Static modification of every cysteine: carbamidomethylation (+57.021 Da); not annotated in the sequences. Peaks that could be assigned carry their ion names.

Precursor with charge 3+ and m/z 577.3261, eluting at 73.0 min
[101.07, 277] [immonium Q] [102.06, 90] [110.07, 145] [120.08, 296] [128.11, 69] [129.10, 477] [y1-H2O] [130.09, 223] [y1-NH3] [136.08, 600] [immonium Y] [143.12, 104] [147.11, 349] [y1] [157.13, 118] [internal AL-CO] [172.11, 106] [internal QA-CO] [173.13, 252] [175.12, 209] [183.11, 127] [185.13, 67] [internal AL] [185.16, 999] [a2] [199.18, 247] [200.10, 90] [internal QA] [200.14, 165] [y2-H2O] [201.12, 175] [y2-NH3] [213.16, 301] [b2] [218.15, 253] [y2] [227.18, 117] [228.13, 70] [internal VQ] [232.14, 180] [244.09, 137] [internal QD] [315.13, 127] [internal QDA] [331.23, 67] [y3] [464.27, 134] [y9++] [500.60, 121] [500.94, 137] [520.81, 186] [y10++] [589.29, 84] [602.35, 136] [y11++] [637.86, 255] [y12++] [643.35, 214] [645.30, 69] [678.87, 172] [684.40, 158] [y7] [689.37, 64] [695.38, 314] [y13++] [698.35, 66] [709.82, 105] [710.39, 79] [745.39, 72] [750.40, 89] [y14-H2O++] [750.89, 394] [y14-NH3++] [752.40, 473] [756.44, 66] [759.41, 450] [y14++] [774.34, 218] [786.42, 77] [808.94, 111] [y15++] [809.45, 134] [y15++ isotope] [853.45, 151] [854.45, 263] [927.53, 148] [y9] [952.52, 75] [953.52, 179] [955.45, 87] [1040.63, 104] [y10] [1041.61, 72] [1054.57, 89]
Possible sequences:
1. LVQDAYLSRPGQALAK [0.99]
PTMs: none
Elemental formula: C77H128N22O23
Backbone bonds with an ion: 11 of 15
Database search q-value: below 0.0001
From protein: Plexin-A1 (Plxna1, P70206)
Order not shown by the fragments: S8-R9, P10-A13

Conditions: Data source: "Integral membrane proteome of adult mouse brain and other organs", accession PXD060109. The sample originates from Mus musculus. Recorded for this sample: genotype: wild type; material: lung; extract: integral membrane fraction (carbonate-extracted); time: adult. The enzyme used for digestion was trypsin.